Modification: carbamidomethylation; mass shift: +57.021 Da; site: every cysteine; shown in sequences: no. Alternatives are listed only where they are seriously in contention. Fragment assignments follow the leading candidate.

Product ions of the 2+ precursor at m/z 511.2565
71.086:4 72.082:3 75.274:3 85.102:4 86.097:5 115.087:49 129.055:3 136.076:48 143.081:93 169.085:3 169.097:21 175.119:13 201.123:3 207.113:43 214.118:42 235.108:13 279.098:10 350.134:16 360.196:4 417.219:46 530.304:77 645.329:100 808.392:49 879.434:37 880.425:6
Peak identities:
mz,ion
175.119,y1 +R
360.196,y3 +NA
417.219,y4 +G
530.304,y5 +L
645.329,y6 +D
808.392,y7 +Y
879.434,y8 +A
143.081,b2 +AA
214.118,b3 +A
115.087,a2
207.113,internal AY-CO
235.108,internal AY
279.098,internal YD
350.134,internal AYD
86.097,imm(L/I)
136.076,imm(Y)
Leading candidate: AAAYDLGNAR
Probability: 99%
Runners-up: none
Modified residues: none; Precursor mass error: -0.4 ppm; Share of listed intensity explained: 93%; Organism: Chlamydomonas reinhardtii; Neutral mass: 1020.498 Da; Order taken from the database: N8-A9

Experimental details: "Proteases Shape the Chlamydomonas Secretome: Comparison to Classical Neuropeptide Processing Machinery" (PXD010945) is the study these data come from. Sample source (organism): Chlamydomonas reinhardtii. Soluble secretome of mating Chlamydomonas reinhardtii gametes (plus and minus mixed) was analysed to find proteases and cleaved extracellular matrix proteins such as pherophorins. Proteins were fractionated by SDS-PAGE gel slices and identified by LC-MS/MS. Runs are replicate secretome preparations without a comparison between conditions. Sample conditions: material: soluble secretome of mating gametes; extract: SDS-PAGE gel slice, tryptic digest. Protein digestion was performed with trypsin. The spectra were recorded on Orbitrap Fusion.